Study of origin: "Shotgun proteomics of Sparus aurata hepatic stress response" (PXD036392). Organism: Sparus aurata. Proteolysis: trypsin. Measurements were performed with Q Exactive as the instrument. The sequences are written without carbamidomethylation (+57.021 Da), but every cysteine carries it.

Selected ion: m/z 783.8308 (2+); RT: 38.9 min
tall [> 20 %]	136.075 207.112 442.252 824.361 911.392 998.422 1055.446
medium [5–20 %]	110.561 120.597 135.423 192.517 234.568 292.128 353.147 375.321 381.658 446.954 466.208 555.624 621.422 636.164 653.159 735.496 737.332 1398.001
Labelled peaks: 737.332 is y7; 824.361 is y8 +S; 911.392 is y9 +S; 998.422 is y10 +S; 1055.446 is y11 +G; 292.128 is b3 +SFG; 207.112 is a2; 136.075 is immonium Y
Candidate: SFGGYGSSSNNGGYGR
Chance of being right: 90%
Elemental formula: C65H91N21O25 | Precursor mass error: -1.6 ppm | Explained intensity: 55% | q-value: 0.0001 | Species: Sparus aurata | Residues whose order the peaks leave open: S1-G3, G4-Y5, N10-R16